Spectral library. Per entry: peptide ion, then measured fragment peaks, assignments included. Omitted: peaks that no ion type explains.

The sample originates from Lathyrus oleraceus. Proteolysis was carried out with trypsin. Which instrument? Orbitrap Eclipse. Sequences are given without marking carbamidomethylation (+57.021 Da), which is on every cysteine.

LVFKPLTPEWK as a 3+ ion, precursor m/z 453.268
120.081, int 1934 <imm. F>
129.102, int 10000 <y1-18>
130.086, int 685 <y1-17>
147.113, int 962 <y1>
159.091, int 862 <imm. W>
183.149, int 881 <int(PL-28)>
185.165, int 6123 <a2>
199.108, int 576 <int(TP)>
211.144, int 619 <int(PL)>
213.160, int 1063 <b2>
227.103, int 1522 <int(PE)>
276.171, int 1929 <int(FK)>
280.148, int 979 <y4(2+)>
294.181, int 300 <int(PLT-18)>
312.192, int 1038 <int(PLT)>
315.181, int 320 <y2-18>
316.166, int 596 <y2-17>
328.151, int 235 <int(TPE)>
333.192, int 3955 <y2>
413.182, int 865 <int(PEW)>
426.734, int 273 <y7-18(2+)>
435.740, int 651 <y7(2+)>
440.287, int 424 <int(KPLT)>
444.225, int 716 <y3-18>
462.235, int 446 <y3>
499.788, int 498 <y8(2+)>
538.287, int 626 <int(PLTPE)>
541.277, int 247 <y4-18>
559.287, int 5796 <y4>
642.325, int 382 <y5-18>
660.334, int 1425 <y5>
698.459, int 288 <b6>
724.367, int 380 <int(PLTPEW)>
773.419, int 451 <y6>
852.460, int 829 <y7-18>
870.469, int 6265 <y7>
998.565, int 243 <y8>
Assignment confidence: 0.99